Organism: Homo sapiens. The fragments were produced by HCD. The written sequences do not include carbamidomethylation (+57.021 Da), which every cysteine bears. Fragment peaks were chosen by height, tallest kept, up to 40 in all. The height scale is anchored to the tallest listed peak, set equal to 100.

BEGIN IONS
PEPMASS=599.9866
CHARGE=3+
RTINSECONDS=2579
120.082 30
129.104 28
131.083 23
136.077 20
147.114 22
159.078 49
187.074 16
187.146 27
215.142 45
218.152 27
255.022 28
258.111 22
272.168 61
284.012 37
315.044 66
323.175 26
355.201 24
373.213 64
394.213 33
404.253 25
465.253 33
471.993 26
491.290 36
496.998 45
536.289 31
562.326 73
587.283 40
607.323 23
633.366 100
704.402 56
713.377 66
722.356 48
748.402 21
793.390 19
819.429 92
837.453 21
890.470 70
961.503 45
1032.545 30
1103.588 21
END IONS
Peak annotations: 147.114: y1 +K, 218.152: y2 +A, 404.253: y4 +SV, 491.290: y5 +S, 562.326: y6 +A, 633.366: y7 +A, 704.402: y8 +A, 819.429: y9 +D, 890.470: y10 +A, 961.503: y11 +A, 1032.545: y12 +A, 1103.588: y13 +A, 713.377: y17++, 159.078: b2 +SA, 373.213: b4 +LT, 837.453: b10, 129.104: y1-H2O, 355.201: b4-H2O, 748.402: b9-H2O, 131.083: a2, 187.074: int(AD), 187.146: int(LT-CO), 215.142: int(LT), 258.111: int(AAD), 323.175: int(PGPA), 394.213: int(PGPAA), 465.253: int(PGPAAA)
Match: SALTPGPAAAAADAAASSVAK
P(correct): 99%
Mods: none
Calculated monoisotopic mass: 1796.9268 Da
Precursor error: +6.2 ppm
Explained intensity: 70%
Neutral mass: 1796.938 Da
Stretches of unproven order: S1-A2, L3-T4, P5-A8, S18-V19